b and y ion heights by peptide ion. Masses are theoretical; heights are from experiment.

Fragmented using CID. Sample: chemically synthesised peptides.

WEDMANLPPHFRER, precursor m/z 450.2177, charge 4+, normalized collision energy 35
175.119 <25> (y1) | 203.115 <1> (y4³⁺) | 248.802 <2> (y5³⁺) | 281.152 <4> (y6³⁺) | 304.162 <13> (y2) | 304.169 <13> (y4²⁺) | 313.503 <127> (y7³⁺) | 316.129 <17> (b2) | 351.198 <25> (y8³⁺) | 372.699 <27> (y5²⁺) |
389.212 <32> (y9³⁺) | 421.225 <118> (y6²⁺) | 431.156 <192> (b3) | 456.572 <12> (y11³⁺) | 460.263 <10> (y3) | 469.751 <999> (y7²⁺) | 494.914 <45> (y12³⁺) | 526.293 <87> (y8²⁺) | 537.928 <19> (y13³⁺) | 562.197 <53> (b4) |
583.315 <113> (y9²⁺) | 596.266 <23> (b10²⁺) | 607.331 <12> (y4) | 618.833 <20> (y10²⁺) | 633.234 <22> (b5) | 669.800 <5> (b11²⁺) | 684.354 <5> (y11²⁺) | 744.390 <9> (y5) | 747.277 <171> (b6) | 806.388 <1> (y13²⁺) |
812.372 <2> (b13²⁺) | 860.361 <11> (b7)

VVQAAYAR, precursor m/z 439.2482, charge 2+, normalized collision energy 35
175.119 <31> (y1) | 199.144 <365> (b2) | 240.632 <9> (y4²⁺) | 246.156 <124> (y2) | 276.150 <1> (y5²⁺) | 327.203 <373> (b3) | 340.180 <790> (y6²⁺) | 389.714 <92> (y7²⁺) | 398.240 <183> (b4) | 409.219 <256> (y3) |
469.277 <143> (b5) | 480.257 <284> (y4) | 551.294 <641> (y5) | 632.340 <47> (b6) | 679.352 <999> (y6) | 703.377 <24> (b7) | 778.421 <22> (y7)

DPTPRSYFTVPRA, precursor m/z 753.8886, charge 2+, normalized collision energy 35
213.087 <5> (b2) | 246.156 <7> (y2) | 314.135 <30> (b3) | 343.209 <305> (y3) | 409.196 <46> (b7²⁺) | 411.187 <75> (b4) | 427.232 <99> (y7²⁺) | 442.277 <149> (y4) | 482.730 <47> (b8²⁺) | 533.254 <145> (b9²⁺) |
543.325 <119> (y5) | 548.799 <124> (y9²⁺) | 567.289 <204> (b5) | 582.788 <84> (b10²⁺) | 597.325 <999> (y10²⁺) | 631.314 <180> (b11²⁺) | 647.849 <955> (y11²⁺) | 654.321 <193> (b6) | 690.393 <409> (y6) | 709.365 <829> (b12²⁺) |
817.384 <74> (b7) | 853.457 <207> (y7) | 940.489 <673> (y8) | 964.452 <76> (b8) | 1065.500 <62> (b9) | 1096.590 <23> (y9) | 1164.568 <358> (b10) | 1193.643 <39> (y10) | 1261.621 <8> (b11) | 1294.690 <3> (y11)

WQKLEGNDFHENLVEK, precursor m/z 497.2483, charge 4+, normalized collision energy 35
147.113 <10> (y1) | 222.124 <4> (b3²⁺) | 276.155 <18> (y2) | 278.666 <6> (b4²⁺) | 290.156 <3> (y7³⁺) | 315.145 <30> (b2) | 339.178 <9> (y8³⁺) | 343.187 <12> (b5²⁺) | 366.200 <8> (y6²⁺) | 371.698 <5> (b6²⁺) |
375.224 <32> (y3) | 415.535 <17> (y10³⁺) | 419.200 <41> (b10³⁺) | 428.719 <16> (b7²⁺) | 434.730 <106> (y7²⁺) | 443.240 <66> (b3) | 462.214 <35> (b11³⁺) | 486.233 <347> (b8²⁺) | 500.229 <3> (b12³⁺) | 508.264 <999> (y8²⁺) |
556.324 <14> (b4) | 557.949 <196> (y14³⁺) | 559.767 <14> (b9²⁺) | 565.777 <61> (y9²⁺) | 570.946 <28> (b14³⁺) | 600.636 <302> (y15³⁺) | 602.351 <62> (y5) | 613.960 <71> (b15³⁺) | 622.799 <74> (y10²⁺) | 628.296 <15> (b10²⁺) |
651.310 <284> (y11²⁺) | 685.367 <10> (b5) | 692.818 <16> (b11²⁺) | 715.831 <71> (y12²⁺) | 731.393 <103> (y6) | 742.388 <10> (b6) | 749.839 <12> (b12²⁺) | 772.373 <266> (y13²⁺) | 806.381 <51> (b13²⁺) | 836.420 <3> (y14²⁺) |
855.915 <27> (b14²⁺) | 856.431 <16> (b7) | 868.452 <9> (y7) | 971.458 <2> (b8) | 1015.521 <2> (y8) | 1130.548 <1> (y9) | 1301.612 <1> (y11)

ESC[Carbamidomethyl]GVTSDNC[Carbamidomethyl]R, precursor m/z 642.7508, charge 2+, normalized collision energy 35
217.082 <2> (b2) | 326.129 <8> (y5²⁺) | 335.150 <36> (y2) | 377.113 <16> (b3) | 426.187 <1> (y7²⁺) | 434.134 <8> (b4) | 449.193 <91> (y3) | 454.698 <2> (y8²⁺) | 533.202 <134> (b5) | 534.714 <176> (y9²⁺) |
564.219 <116> (y4) | 578.229 <15> (y10²⁺) | 634.250 <103> (b6) | 651.252 <298> (y5) | 721.282 <13> (b7) | 752.299 <999> (y6) | 836.309 <21> (b8) | 851.368 <44> (y7) | 908.389 <117> (y8) | 950.352 <7> (b9) |
1068.420 <11> (y9) | 1110.383 <5> (b10)

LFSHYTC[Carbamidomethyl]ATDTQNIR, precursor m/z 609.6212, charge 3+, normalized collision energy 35
175.119 <39> (y1) | 243.129 <44> (b4²⁺) | 261.160 <120> (b2) | 265.656 <14> (y4²⁺) | 288.203 <91> (y2) | 316.180 <89> (y5²⁺) | 348.192 <41> (b3) | 373.693 <105> (y6²⁺) | 375.184 <38> (b6²⁺) | 402.246 <328> (y3) |
424.217 <224> (y7²⁺) | 455.200 <71> (b7²⁺) | 459.736 <90> (y8²⁺) | 485.251 <79> (b4) | 490.718 <336> (b8²⁺) | 530.305 <440> (y4) | 539.751 <94> (y9²⁺) | 541.242 <584> (b9²⁺) | 590.275 <205> (y10²⁺) | 598.756 <999> (b10²⁺) |
631.352 <470> (y5) | 648.314 <82> (b5) | 649.280 <536> (b11²⁺) | 671.806 <42> (y11²⁺) | 713.309 <275> (b12²⁺) | 740.336 <44> (y12²⁺) | 746.379 <586> (y6) | 749.362 <95> (b6) | 770.330 <160> (b13²⁺) | 783.852 <83> (y13²⁺) |
826.872 <154> (b14²⁺) | 847.427 <307> (y7) | 909.392 <102> (b7) | 918.464 <94> (y8) | 980.429 <235> (b8) | 1078.495 <3> (y9) | 1081.477 <100> (b9) | 1196.504 <36> (b10) | 1297.552 <9> (b11)

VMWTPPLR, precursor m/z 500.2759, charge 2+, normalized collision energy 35
175.119 <5> (y1) | 231.116 <232> (b2) | 241.658 <29> (y4²⁺) | 288.203 <76> (y2) | 385.221 <450> (y6²⁺) | 385.256 <450> (y3) | 417.195 <165> (b3) | 450.742 <70> (y7²⁺) | 482.309 <698> (y4) | 518.243 <277> (b4) |
583.356 <382> (y5) | 615.296 <6> (b5) | 712.349 <1> (b6) | 769.436 <999> (y6) | 825.433 <12> (b7) | 900.476 <9> (y7)

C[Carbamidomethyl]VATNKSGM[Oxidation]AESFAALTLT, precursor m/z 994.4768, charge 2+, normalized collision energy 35
331.143 <49> (b3) | 334.197 <21> (y3) | 432.191 <51> (b4) | 447.281 <119> (y4) | 483.213 <5> (b9²⁺) | 518.318 <57> (y5) | 518.731 <57> (b10²⁺) | 546.234 <67> (b5) | 589.356 <85> (y6) | 626.768 <19> (b12²⁺) |
674.329 <181> (b6) | 700.303 <51> (b13²⁺) | 721.863 <30> (y14²⁺) | 736.424 <181> (y7) | 761.361 <133> (b7) | 771.340 <425> (b15²⁺) | 823.456 <101> (y8) | 827.882 <999> (b16²⁺) | 829.409 <134> (y16²⁺) | 864.927 <192> (y17²⁺) |
914.461 <59> (y18²⁺) | 952.499 <105> (y9) | 965.418 <185> (b9) | 1023.536 <25> (y10) | 1036.455 <161> (b10) | 1165.498 <440> (b11) | 1170.571 <30> (y11) | 1227.593 <42> (y12) | 1252.530 <138> (b12) | 1314.625 <101> (y13) |
1399.598 <268> (b13) | 1442.720 <69> (y14) | 1470.635 <334> (b14) | 1541.672 <323> (b15) | 1556.762 <30> (y15) | 1654.756 <214> (b16) | 1657.810 <49> (y16) | 1728.847 <34> (y17)